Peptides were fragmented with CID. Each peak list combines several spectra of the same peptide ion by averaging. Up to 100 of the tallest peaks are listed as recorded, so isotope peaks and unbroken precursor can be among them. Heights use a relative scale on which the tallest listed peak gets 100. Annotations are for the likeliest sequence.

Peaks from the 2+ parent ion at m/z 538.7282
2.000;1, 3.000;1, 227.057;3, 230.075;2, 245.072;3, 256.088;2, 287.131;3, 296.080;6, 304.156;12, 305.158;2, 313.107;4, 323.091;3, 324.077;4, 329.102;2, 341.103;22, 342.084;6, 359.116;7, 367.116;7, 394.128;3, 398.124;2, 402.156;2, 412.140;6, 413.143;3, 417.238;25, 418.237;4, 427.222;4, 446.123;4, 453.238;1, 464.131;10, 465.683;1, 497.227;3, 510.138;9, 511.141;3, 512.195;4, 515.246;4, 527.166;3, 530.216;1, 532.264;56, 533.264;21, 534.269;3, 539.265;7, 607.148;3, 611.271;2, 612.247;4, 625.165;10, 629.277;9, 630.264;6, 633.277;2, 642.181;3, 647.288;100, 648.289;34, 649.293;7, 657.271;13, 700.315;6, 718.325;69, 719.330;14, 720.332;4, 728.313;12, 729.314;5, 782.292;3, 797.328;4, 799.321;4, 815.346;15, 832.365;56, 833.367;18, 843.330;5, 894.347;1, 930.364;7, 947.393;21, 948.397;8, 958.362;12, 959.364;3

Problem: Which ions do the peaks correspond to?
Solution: int. DN at 230.075, b2+ at 245.072, y2-NH3+ at 287.131, y2+ at 304.156, y2+ M+1 at 305.158, b3-H2O+ at 341.103, b3-NH3+ at 342.084, b3+ at 359.116, b4-H2O+ at 412.140, b4-H2O+ M+1 at 413.143, y3+ at 417.238, y3+ M+1 at 418.237, y8-NH3++ at 465.683, b5-H2O+ at 527.166, y4+ at 532.264, y4+ M+1 at 533.264, y4+ M+2 at 534.269, y5-H2O+ at 629.277, y5-NH3+ at 630.264, y5+ at 647.288, y5+ M+1 at 648.289, y5+ M+2 at 649.293, y6-H2O+ at 700.315, y6+ at 718.325, y6+ M+1 at 719.330, y6+ M+2 at 720.332, y7-NH3+ at 815.346, y7+ at 832.365, y7+ M+1 at 833.367, y8-NH3+ at 930.364, y8+ at 947.393, y8+ M+1 at 948.397

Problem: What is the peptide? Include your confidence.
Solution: EDNADDIER, very high

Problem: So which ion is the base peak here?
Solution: m/z 647.288 represents y5+, namely the last 5 residues (DDIER), charge 1+.

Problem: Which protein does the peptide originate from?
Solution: Ferredoxin-dependent glutamate synthase, chloroplastic (GLSF, P23225), residues 235 to 243.